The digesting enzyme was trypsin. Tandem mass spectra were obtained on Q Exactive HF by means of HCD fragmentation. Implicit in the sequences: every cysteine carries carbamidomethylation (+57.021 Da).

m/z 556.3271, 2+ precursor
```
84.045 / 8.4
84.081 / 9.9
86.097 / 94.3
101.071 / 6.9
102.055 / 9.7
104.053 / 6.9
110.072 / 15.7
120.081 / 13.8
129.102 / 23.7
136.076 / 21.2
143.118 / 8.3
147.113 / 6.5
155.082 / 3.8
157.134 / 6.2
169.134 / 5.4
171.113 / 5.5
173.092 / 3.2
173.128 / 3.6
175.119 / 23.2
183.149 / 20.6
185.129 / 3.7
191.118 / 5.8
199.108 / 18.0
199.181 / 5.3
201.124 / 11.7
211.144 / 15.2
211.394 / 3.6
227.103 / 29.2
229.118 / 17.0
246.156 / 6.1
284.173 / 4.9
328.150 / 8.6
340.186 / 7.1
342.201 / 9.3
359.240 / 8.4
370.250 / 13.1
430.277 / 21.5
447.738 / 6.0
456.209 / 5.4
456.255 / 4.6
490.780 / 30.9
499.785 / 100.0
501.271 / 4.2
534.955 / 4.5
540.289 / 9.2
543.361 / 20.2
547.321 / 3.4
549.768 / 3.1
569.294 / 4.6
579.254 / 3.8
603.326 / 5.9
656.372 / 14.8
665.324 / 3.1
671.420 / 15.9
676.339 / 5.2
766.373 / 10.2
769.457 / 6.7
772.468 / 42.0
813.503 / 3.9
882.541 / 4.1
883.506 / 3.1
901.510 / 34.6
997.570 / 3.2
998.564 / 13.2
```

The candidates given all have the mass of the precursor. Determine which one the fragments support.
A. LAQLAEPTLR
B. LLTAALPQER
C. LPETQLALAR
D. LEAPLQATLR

Select C (LPETQLALAR). Matched b and y ions stand at 4 for A, 3 for B, 13 for C and 3 for D.

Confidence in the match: 99%
Marked peaks: 84.045 [imm E-H2O]; 86.097 [imm L/I]; 101.071 [imm Q]; 102.055 [imm E]; 157.134 [LA-CO internal]; 175.119 [y1]; 183.149 [a2]; 185.129 [LA internal]; 199.108 [PE-CO internal]; 211.144 [b2]; 227.103 [PE internal]; 246.156 [y2]; 328.150 [PET internal]; 340.186 [b3]; 359.240 [y3]; 430.277 [y4]; 456.209 [PETQ internal]; 490.780 [y9-H2O^2+]; 499.785 [y9^2+]; 543.361 [y5]; 547.321 [precursor-H2O^2+]; 569.294 [b5]; 671.420 [y6]; 772.468 [y7]; 883.506 [y8-H2O]; 901.510 [y8]; 998.564 [y9]